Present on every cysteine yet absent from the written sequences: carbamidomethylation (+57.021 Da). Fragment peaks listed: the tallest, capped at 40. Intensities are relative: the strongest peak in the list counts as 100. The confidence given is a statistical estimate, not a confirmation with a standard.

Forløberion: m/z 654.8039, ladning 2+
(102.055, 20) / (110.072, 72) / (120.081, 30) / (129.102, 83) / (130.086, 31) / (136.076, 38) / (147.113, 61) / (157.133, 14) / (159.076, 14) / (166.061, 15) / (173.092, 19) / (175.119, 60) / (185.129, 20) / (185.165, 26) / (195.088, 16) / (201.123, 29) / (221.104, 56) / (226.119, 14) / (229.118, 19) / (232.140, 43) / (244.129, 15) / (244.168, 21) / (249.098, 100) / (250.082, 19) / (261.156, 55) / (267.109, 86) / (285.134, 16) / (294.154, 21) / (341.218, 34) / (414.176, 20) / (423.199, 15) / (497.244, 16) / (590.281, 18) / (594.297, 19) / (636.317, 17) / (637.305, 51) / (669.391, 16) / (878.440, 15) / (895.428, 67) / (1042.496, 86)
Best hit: EHFSNNELYR - very likely, 90%
Modified residues: none
Formula: C57H81N17O19
Error: +2.9 ppm
Matched intensity: 44%
Protein's organism: Caenorhabditis elegans
Neutral mass: 1307.593 Da
Labelled peaks: b2-H2O (249.098) | b2 (267.109) | y8 (1042.496) | H immonium (110.072) | y7 (895.428) | y1 (175.119) | Y immonium (136.076) | F immonium (120.081) | b3 (414.176) | a1 (102.055) | y9^2+ (590.281) | internal HF (285.134)

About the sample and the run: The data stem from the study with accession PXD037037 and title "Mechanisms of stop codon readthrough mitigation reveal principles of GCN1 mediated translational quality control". Species in the dataset: Caenorhabditis elegans and Homo sapiens. enzyme=trypsin. Measured on Q Exactive HF (HCD).